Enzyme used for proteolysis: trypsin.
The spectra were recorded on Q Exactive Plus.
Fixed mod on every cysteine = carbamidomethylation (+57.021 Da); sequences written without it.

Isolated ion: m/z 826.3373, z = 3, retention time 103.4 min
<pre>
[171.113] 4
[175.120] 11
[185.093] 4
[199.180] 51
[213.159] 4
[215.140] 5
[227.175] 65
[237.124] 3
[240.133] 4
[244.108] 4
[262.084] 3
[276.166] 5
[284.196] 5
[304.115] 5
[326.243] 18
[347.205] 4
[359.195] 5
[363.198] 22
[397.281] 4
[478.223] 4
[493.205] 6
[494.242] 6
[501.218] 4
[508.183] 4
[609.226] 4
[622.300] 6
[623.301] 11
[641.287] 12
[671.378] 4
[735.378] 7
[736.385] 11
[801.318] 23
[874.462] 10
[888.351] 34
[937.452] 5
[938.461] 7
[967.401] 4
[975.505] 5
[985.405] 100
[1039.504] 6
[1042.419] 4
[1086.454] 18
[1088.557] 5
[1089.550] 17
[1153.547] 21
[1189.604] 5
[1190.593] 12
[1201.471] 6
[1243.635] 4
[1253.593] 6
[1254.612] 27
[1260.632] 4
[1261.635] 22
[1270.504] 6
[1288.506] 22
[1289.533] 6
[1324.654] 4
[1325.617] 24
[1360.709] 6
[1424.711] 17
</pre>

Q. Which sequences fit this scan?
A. {"GSITCTYYGWSDTPSCYDSTR": "99%"}

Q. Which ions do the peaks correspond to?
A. y1 (175.120), b3-H2O (240.133), y2 (276.166), int. SDT (304.115), b4 (359.195), y3 (363.198), y4 (478.223), y8^2 (493.205), b5-H2O (501.218), int. PSCY (508.183), y5 (641.287), y6 (801.318), y7 (888.351), y8-H2O (967.401), y8 (985.405), y9 (1086.454), y10 (1201.471), y11-H2O (1270.504), y11 (1288.506)